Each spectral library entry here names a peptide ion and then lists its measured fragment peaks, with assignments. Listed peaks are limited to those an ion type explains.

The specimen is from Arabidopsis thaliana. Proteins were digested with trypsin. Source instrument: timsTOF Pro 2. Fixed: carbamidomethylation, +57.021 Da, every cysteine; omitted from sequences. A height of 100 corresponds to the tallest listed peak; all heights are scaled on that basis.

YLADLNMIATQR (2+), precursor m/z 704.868
277.1580	10	b2
300.1560	18	internal-LAD
348.1910	10	b3
404.2260	27	y3
463.2220	8	b4
475.2610	50	y4
531.2820	7	y9 2+
548.3080	35	a5
566.7880	5	y10 2+
576.3030	4	b5
588.3450	46	y5
690.3480	10	b6
696.3630	10	p-NH3 2+
719.3850	32	y6
816.3900	5	y7-NH3
833.4270	100	y7
934.4550	7	b8
946.5150	56	y8
1061.5360	68	y9
1114.5480	4	y10-H2O
1132.5699	63	y10
1245.6541	4	y11
Probability correct: 99%

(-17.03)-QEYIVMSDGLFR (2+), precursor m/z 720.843
322.1880	10	y2
386.1320	11	b3-H2O
404.1420	14	b3
489.2330	4	a4
492.2980	8	y4
517.2290	35	b4
607.3260	26	y5
616.2990	5	b5
694.3560	15	y6
808.3610	15	y7-NH3
825.3920	100	y7
924.4640	91	y8
Probability correct: 99%

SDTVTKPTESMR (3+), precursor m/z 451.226
286.1020	4	b3-H2O
304.1080	10	b3
393.1930	8	y3
445.5530	15	p-NH3 3+
524.7750	20	y9 2+
623.2830	6	y5
624.3070	5	y11-NH3 2+
703.3170	5	y6-NH3
720.3330	83	y6
831.3980	5	y7-NH3
949.4760	37	y8
1149.5970	100	y10
1351.6560	26	p
Probability correct: 95%

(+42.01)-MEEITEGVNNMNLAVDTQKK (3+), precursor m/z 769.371
303.1030	6	b2
432.1470	31	b3
504.3130	6	y4
517.2360	7	a4
545.2310	55	b4
619.3380	3	y5
628.2770	3	b5-H2O
646.2750	4	b5
737.8780	11	y13 2+
821.9080	7	y15-H2O 2+
830.9200	49	y15 2+
1002.5070	14	y18 2+
1147.6250	4	y10
1375.6960	36	y12
1531.7920	45	y14
1761.8810	100	y16
2133.0549	40	y19
Probability correct: 99%

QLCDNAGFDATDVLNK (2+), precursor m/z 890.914
214.1580	3	a2
261.1550	5	y2
374.2430	16	y3
385.1560	16	b3-NH3
402.1830	7	b3
473.3100	6	y4
499.1950	3	b4-H2O
500.1760	5	b4-NH3
517.2070	4	b4
588.3340	11	y5
614.2250	15	b5-NH3
631.2510	3	b5
684.2850	6	b6-H2O
685.2580	37	b6-NH3
689.3880	9	y6
702.2810	15	b6
741.2940	3	b7-H2O
742.2800	22	b7-NH3
760.4170	16	y7
761.8330	9	y14-NH3 2+
875.4420	17	y8
1004.3760	3	b9-NH3
1021.4070	6	b9
1022.5270	4	y9
1079.5380	41	y10
1132.5840	4	y11-H2O
1150.5690	13	y11
1193.5050	5	b11
1389.5850	5	b13-H2O
1780.8140	100	p
Probability correct: 99%